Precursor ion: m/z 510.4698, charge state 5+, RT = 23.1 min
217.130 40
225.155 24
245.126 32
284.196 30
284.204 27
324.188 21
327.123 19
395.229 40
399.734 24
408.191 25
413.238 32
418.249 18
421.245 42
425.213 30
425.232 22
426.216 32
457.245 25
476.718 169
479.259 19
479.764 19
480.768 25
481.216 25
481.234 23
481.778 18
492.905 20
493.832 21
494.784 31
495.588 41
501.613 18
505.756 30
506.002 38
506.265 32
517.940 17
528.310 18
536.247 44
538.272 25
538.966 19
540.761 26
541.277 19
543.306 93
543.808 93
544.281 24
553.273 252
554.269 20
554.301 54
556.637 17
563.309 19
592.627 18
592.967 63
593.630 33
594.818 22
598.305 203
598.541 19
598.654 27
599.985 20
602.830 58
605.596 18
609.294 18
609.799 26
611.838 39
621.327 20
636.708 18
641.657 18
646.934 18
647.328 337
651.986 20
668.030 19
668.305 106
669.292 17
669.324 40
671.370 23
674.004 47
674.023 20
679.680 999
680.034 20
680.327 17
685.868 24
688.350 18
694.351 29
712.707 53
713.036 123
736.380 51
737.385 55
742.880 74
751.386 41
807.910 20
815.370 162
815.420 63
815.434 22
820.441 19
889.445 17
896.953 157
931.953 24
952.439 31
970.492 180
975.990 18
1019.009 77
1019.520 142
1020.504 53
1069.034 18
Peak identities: 425.213 = y3+; 553.273 = y4+; 668.305 = y5+; 815.370 = y6+; 408.191 = y6++; 952.439 = y7+; 476.718 = y7++; 540.761 = y8++; 609.294 = y9++; 751.386 = y11++; 815.420 = y12++; 896.953 = y13++; 598.305 = y13+++; 970.492 = y14++; 647.328 = y14+++; 1019.009 = y15++; 679.680 = y15+++; 712.707 = y16+++; 736.380 = y17+++; 413.238 = b4+; 536.247 = y4-NH3+; 742.880 = y11-NH3++; 324.188 = b3-H2O+; 395.229 = b4-H2O+; 284.196 = internal LVA; 820.441 = internal PFYQKR; 609.799 = y9++ isotope; 713.036 = y16+++ isotope
Sequence: (ac)-SLVAVPFYQKRHKHFDQSYR
ID confidence: 0.99
Not ruled out: none found
Modifications: acetylation on the N-terminus
Protein: Myomesin 2 (Myom2, Q14BI5)
Protein positions: 2-21
Species: Mus musculus
Precursor neutral mass: 2547.313 Da
Order taken from the database: S1-V3, K10-R11, S18-R20

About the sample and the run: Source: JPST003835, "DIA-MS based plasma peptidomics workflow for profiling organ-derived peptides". Sample from Mus musculus. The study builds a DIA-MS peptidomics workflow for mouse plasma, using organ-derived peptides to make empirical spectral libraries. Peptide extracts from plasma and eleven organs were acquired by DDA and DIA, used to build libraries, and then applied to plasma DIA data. The sample: material: muscle; extract: endogenous peptide extract. Measurement was carried out with no protease digestion. Acquired on timsTOF HT.